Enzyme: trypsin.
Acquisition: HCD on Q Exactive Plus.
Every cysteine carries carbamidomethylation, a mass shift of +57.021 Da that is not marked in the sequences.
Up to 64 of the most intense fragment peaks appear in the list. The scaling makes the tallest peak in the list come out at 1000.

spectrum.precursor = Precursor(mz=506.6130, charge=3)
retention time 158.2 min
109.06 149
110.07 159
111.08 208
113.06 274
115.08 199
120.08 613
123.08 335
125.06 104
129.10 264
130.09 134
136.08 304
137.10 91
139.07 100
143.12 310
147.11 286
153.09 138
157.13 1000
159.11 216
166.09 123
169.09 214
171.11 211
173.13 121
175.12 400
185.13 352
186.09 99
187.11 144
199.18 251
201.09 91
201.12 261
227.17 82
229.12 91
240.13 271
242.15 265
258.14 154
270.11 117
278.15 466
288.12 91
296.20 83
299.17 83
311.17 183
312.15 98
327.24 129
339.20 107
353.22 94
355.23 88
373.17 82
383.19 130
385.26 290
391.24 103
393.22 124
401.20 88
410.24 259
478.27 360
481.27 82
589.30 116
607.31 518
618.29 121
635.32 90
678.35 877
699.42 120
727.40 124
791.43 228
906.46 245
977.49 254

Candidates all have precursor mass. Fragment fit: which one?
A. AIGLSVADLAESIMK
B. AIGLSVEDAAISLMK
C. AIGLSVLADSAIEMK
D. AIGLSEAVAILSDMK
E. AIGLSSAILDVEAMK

A, which is AIGLSVADLAESIMK. Counting the matched b and y ions gives 13 for A, 8 for B, 7 for C, 5 for D and 5 for E.

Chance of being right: 99%
Assigned peaks:
y1-H2O: 129.10
y1-NH3: 130.09
y1: 147.11
a2: 157.13
b2: 185.13
internal GLS-H2O: 240.13
b3: 242.15
internal GLS: 258.14
internal AES-H2O: 270.11
y2: 278.15
internal AES: 288.12
a4: 327.24
b4: 355.23
internal SVAD: 373.17
y3: 391.24
internal LAES: 401.20
y4: 478.27
y5-H2O: 589.30
y5: 607.31
y6: 678.35
b8: 727.40
y7: 791.43
y8: 906.46
y9: 977.49